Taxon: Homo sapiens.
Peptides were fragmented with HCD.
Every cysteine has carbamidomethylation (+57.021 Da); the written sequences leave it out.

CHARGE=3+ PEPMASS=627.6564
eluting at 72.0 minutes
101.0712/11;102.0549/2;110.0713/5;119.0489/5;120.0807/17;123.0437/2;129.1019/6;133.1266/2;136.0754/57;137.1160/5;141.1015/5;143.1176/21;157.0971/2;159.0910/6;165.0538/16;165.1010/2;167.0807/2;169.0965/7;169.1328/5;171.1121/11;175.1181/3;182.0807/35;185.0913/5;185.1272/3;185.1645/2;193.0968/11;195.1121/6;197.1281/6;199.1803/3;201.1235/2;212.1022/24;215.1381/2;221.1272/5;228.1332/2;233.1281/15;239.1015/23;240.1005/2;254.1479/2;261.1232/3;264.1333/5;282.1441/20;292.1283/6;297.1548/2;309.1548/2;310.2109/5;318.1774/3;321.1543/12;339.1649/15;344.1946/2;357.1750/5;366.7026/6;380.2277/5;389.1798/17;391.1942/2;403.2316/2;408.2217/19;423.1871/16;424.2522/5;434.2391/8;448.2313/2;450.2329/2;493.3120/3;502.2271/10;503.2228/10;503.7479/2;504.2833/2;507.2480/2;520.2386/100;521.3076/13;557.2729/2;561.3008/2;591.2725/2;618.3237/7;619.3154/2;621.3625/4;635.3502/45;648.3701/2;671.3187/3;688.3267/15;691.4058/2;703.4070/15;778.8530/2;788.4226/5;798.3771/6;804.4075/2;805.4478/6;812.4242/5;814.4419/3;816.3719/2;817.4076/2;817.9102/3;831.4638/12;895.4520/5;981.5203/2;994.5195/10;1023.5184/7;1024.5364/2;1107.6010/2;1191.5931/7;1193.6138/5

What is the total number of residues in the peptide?
18 amino acid residues.

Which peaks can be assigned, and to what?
{"182.0807": "y1", "239.1015": "y2", "423.1871": "y4", "520.2386": "y5", "591.2725": "y6", "688.3267": "y7", "171.1121": "b2", "691.4058": "b7", "805.4478": "b8", "1193.6138": "b11", "502.2271": "y5-H2O", "798.3771": "y8-H2O", "561.3008": "b6-NH3", "788.4226": "b8-NH3", "143.1176": "a2", "264.1333": "int PPS-H2O", "282.1441": "int PPS", "297.1548": "int QPA", "309.1548": "int PNP", "310.2109": "int PVI", "339.1649": "int PPSG", "389.1798": "int PYQ", "408.2217": "int VPNP", "424.2522": "int NPVI", "450.2329": "int PAPPS", "503.2228": "int NPYQ", "521.3076": "int PNPVI", "557.2729": "int PYQPA", "635.3502": "int PNPVIN", "101.0712": "imm Q", "136.0754": "imm Y"}

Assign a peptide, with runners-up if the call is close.
AVPNPVINPYQPAPPSGY
Chance of being right: 0.99

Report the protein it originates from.
Polyadenylate-binding protein 1 (PABPC1, P11940), residues 391 to 408.

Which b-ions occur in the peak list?
b2, b7, b8 and b11.

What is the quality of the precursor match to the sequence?
The calculated m/z equals 627.6562; accordingly, the error equals +0.3 ppm.